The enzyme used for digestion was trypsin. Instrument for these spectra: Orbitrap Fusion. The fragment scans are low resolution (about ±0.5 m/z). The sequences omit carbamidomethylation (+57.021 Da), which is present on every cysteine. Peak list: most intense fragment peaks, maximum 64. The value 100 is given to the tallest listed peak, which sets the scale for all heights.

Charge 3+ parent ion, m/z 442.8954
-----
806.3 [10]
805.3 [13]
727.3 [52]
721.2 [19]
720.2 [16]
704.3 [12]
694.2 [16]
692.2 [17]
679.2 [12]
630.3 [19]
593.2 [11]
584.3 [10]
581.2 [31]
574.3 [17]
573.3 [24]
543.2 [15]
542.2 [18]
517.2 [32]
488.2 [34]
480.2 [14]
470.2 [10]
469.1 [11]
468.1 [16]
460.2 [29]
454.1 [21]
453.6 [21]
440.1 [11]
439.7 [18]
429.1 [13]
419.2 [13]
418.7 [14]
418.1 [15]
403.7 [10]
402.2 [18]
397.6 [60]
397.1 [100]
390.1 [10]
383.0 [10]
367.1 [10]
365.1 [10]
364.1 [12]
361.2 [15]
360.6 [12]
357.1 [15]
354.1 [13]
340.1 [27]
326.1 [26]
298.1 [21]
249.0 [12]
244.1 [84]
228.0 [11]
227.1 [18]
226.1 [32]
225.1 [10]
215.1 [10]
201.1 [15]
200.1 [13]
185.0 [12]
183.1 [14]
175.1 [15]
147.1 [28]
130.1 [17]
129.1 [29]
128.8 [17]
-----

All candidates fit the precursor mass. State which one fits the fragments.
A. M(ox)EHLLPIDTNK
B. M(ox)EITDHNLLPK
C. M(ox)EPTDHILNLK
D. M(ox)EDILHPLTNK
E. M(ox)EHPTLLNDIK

Option B. b and y ions matched to peaks: 1 for A, 12 for B, 4 for C, 2 for D and 1 for E.

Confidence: 0.99
Peak annotations:
| m/z | ion |
|---|---|
| 147.1 | y1 |
| 244.1 | y2 |
| 357.1 | y3 |
| 584.3 | y5 |
| 721.2 | y6 |
| 361.2 | y6(2+) |
| 418.7 | y7(2+) |
| 390.1 | b3 |
| 429.1 | b7(2+) |
| 542.2 | b9(2+) |
| 226.1 | y2-H2O |
| 249.0 | a2 |